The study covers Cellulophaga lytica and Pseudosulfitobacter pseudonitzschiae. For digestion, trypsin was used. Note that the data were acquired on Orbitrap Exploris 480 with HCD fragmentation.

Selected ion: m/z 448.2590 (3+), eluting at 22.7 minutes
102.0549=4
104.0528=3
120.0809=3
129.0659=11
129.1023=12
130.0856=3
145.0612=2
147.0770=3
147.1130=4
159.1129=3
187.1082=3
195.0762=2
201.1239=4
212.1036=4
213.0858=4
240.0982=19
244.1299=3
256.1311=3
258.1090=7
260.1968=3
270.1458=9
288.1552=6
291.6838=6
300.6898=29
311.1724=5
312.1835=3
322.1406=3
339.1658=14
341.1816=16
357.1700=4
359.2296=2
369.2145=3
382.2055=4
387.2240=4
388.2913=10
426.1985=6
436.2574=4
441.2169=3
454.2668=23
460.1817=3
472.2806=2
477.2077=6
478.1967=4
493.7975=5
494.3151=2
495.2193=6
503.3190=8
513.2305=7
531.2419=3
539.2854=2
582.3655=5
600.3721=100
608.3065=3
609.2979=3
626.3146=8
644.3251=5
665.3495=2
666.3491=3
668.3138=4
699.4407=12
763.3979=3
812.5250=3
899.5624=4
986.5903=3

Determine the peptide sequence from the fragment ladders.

Neutral mass 1341.755 Da (precursor m/z 448.2590, 3+).

y ions read from the C-terminal end; the starting point is water plus a proton (19.018):
y1 147.1130: +128.0952 = K
y2 260.1968: +113.0838 = L/I
y3 388.2913: +128.0945 = K
y4 503.3190: +115.0277 = D
y5 600.3721: +97.0531 = P
y6 699.4407: +99.0686 = V
y7 812.5250: +113.0843 = L/I
y8 899.5624: +87.0374 = S
y9 986.5903: +87.0279 = S
Beyond the last y ion, up to the whole peptide (MH+): 356.17 = a stretch that the mass alone does not identify

b series, read from the N-terminus, starting from a proton (1.007):
b2 258.1090: +257.1017 = a gap consistent with A + W, or E + Q
b(n) 531.2419: +273.1329 = a stretch that the mass alone does not identify
b(n) 644.3251: +113.0832 = L/I

Across the two ladders, b 258.1090 to the complement of y 986.5903: 99.07 = V

From these steps alone: <257.1017>VSSLVPDKLK. I and L are not distinguished.

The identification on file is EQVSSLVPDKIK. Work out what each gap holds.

The gap of 257.1017 is EQ, calculated 257.101.
Total: 1341.750 Da calculated, 1341.755 Da from the precursor.

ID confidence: 99%
Peak identities:
147.1130 → y1
260.1968 → y2
388.2913 → y3
503.3190 → y4
600.3721 → y5
300.6898 → y5(2+)
699.4407 → y6
812.5250 → y7
899.5624 → y8
986.5903 → y9
493.7975 → y9(2+)
258.1090 → b2
531.2419 → b5
644.3251 → b6
129.1023 → y1-H2O
130.0856 → y1-NH3
582.3655 → y5-H2O
291.6838 → y5-H2O(2+)
240.0982 → b2-H2O
339.1658 → b3-H2O
426.1985 → b4-H2O
513.2305 → b5-H2O
626.3146 → b6-H2O
102.0549 → a1
159.1129 → int VS-CO
187.1082 → int VS
201.1239 → int SL
213.0858 → int PD
244.1299 → int DK
270.1458 → int SSL-H2O
288.1552 → int SSL
341.1816 → int PDK
387.2240 → int VSSL
454.2668 → int PDKI